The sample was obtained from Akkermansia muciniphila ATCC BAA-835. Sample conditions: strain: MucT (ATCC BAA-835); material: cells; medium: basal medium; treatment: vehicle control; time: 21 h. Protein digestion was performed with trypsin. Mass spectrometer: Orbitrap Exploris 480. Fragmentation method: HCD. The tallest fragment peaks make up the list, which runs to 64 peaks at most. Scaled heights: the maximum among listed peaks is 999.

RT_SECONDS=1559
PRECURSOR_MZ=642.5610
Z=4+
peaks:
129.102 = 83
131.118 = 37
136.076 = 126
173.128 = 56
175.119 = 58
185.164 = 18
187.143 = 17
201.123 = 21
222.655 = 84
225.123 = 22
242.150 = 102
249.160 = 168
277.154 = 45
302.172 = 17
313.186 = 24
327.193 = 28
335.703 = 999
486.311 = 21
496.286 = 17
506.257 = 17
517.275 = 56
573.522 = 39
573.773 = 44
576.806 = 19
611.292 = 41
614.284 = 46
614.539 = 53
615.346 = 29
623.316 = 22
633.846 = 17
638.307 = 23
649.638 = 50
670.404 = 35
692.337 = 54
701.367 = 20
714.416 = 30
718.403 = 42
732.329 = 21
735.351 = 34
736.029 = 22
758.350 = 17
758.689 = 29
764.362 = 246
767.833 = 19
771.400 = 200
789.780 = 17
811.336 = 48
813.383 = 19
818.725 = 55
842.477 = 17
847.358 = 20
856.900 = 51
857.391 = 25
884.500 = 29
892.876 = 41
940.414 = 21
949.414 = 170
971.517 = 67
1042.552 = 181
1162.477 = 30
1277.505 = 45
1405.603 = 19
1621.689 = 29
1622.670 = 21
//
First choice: LYSEKDWEDRPDFTDPEIRR [very strong, 99%]
Modified residues: none
Elemental formula: C113H167N31O38
Intensity explained: 61%
Bond coverage: 13 of 19
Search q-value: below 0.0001
Protein match: RNA helicase (Amuc_0808, B2UQA6)
Order not fixed by the main ion series: W7-E8, P11-D12, F13-D15, P16-E17, I18-R19
What each peak is: imm. Y (136.076); y1 (175.119); y3^2 (222.655); a2 (249.160); b2 (277.154); y5-NH3^2 (327.193); y5^2 (335.703); int(PEIR) (496.286); y12^3 (506.257); y8^2 (517.275); y18^4 (573.522); y18^4 iso1 (573.773); y14^3 (611.292); y19^4 (614.284); y19^4 iso1 (614.539); y10^2 (623.316); precursor-NH3^4 (638.307); y15^3 (649.638); y5 (670.404); y16^3 (692.337); y11^2 (701.367); y17^3 (735.351); y18^3 (764.362); b15-H2O^2 (940.414); b15^2 (949.414)
Another precursor seems to contribute: LQASLPQELER [z=2] - b2 (242.150); b3 (313.186); y6 (771.400); y8 (971.517); y9 (1042.552)